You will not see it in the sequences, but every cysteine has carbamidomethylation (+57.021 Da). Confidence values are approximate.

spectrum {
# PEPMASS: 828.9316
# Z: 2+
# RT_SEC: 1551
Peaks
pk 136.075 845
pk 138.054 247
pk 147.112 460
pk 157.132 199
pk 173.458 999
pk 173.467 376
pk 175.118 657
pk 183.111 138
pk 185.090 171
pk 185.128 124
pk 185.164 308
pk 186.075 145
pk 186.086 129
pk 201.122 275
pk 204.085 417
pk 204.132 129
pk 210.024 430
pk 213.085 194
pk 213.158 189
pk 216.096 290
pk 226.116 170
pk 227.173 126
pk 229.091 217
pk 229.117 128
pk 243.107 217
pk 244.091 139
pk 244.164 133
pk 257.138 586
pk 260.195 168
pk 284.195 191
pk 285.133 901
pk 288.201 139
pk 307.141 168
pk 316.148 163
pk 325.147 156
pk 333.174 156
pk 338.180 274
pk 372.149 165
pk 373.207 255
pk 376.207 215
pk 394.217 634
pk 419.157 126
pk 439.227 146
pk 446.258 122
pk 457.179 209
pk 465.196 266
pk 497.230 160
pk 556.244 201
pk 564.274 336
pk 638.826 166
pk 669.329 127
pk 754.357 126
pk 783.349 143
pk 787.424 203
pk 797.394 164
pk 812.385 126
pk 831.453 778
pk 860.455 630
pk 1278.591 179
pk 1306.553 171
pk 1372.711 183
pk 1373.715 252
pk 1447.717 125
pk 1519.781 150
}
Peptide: HFGDVLQPAKPEYR - 99%
Modifications: none | Explained intensity: 32% | Bonds covered: 9 of 13 | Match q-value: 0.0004
Matched peaks: {"b2": 285.133, "immonium Y": 136.075, "y1": 175.118, "y7": 860.455, "a2": 257.138, "y4": 564.274, "y2": 338.180, "y12 13C": 1373.715, "b4": 457.179, "b5": 556.244, "y12": 1372.711, "b7": 797.394, "y13": 1519.781, "b6": 669.329}

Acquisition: Recorded for this sample: organism: mouse gut microbiome with Escherichia coli spike-in; material: feces peptides spiked with E. coli peptides; treatment: 13C-labeled E. coli peptide spike-in; dose: 50 atom% 13C. The sample was digested using trypsin. The spectra come from Orbitrap Fusion, and fragmentation was by HCD.